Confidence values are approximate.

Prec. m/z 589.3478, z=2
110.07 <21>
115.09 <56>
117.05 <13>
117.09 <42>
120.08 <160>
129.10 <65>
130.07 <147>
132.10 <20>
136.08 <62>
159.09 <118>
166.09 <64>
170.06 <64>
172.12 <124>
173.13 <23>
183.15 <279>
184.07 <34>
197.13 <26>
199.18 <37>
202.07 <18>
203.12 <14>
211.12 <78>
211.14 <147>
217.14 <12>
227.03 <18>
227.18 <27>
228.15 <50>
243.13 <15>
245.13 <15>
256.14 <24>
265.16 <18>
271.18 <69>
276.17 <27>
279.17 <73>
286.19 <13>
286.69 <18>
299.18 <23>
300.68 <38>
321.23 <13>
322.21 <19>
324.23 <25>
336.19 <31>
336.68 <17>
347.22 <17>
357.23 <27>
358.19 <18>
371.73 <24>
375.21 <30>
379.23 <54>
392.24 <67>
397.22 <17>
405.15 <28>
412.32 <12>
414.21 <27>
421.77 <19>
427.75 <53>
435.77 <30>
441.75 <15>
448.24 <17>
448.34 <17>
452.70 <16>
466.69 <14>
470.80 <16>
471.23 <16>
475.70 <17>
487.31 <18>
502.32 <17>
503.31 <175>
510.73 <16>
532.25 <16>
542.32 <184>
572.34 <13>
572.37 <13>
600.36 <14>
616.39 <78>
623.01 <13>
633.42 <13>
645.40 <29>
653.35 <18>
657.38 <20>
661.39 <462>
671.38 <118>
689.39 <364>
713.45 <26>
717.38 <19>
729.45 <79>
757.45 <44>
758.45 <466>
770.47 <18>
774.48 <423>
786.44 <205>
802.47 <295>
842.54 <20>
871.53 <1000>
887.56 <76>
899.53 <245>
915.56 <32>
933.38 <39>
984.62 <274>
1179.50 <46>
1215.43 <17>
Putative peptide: ARFKWPLLF
Certainty: 99%
Modified residues: none
Elemental formula: C61H88N14O10
Error: +0.2 ppm
Share of listed intensity explained: 49%
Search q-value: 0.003
Protein: Unconventional myosin-VIIa (MYO7A, Q13402)
Neutral mass: 1176.681 Da
Labelled peaks:
y1: 166.09
y2: 279.17
b2: 228.15
b3: 375.21
b4: 503.31
b5: 689.39
b6: 786.44
b7: 899.53
b2-NH3: 211.12
b3-NH3: 358.19
b5-H2O: 671.38
b5-H2O++: 336.19
b5-NH3++: 336.68
b7-NH3++: 441.75
a3: 347.22
a5: 661.39
a6: 758.45
a7: 871.53
int(PLL): 324.23
int(WPL): 397.22
imm F: 120.08
imm W: 159.09

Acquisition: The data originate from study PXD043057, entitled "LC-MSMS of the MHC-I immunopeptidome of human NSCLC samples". The sample was sourced from Homo sapiens. Conditions of this sample: material: lung tumor tissue; clinical group: non-small cell lung carcinoma; extract: MHC class I immunoprecipitation (W6/32), eluted peptides. Keep in mind that nobody digested this sample with a protease before measuring it. The spectra were recorded on orbitrap.